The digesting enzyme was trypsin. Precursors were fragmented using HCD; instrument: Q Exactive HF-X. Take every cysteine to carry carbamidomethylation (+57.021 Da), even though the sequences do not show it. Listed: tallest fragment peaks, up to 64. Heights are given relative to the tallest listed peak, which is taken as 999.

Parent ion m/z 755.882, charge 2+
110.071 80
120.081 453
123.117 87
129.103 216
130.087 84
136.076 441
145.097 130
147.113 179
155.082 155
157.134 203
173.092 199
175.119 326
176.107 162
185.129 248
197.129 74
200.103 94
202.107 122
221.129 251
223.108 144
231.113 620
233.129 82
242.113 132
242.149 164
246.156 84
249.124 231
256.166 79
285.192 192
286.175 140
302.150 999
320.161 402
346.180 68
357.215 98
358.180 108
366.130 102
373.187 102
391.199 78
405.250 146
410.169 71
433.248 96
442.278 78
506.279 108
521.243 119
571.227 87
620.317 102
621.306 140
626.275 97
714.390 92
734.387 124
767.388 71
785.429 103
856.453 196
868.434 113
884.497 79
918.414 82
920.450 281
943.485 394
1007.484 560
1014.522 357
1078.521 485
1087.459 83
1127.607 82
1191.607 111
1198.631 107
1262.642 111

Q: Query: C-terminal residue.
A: That is arginine (R).

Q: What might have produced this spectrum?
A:
- FTALASGEIDM[Oxidation]LAR | firm, 99%

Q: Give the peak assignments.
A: 175.119 -> y_1 | 246.156 -> y_2 | 506.279 -> y_4 | 621.306 -> y_5 | 734.387 -> y_6 | 920.450 -> y_8 | 1007.484 -> y_9 | 1078.521 -> y_10 | 1191.607 -> y_11 | 1262.642 -> y_12 | 249.124 -> b_2 | 320.161 -> b_3 | 433.248 -> b_4 | 442.278 -> y_4-CH4SO | 856.453 -> y_8-CH4SO | 943.485 -> y_9-CH4SO | 1014.522 -> y_10-CH4SO | 1127.607 -> y_11-CH4SO | 231.113 -> b_2-H2O | 302.150 -> b_3-H2O | 221.129 -> a_2 | 405.250 -> a_4 | 145.097 -> int TA-CO | 155.082 -> int TA-H2O | 157.134 -> int AL-CO | 173.092 -> int TA | 185.129 -> int AL | 256.166 -> int ALA | 286.175 -> int TAL | 357.215 -> int TALA | 120.081 -> Imm-F
Looks chimeric with: SDYLFVAGGPVGTAR (2+, m/z 755.39): 366.130 -> b_3 | 714.390 -> y_8 | 785.429 -> y_9 | 884.497 -> y_10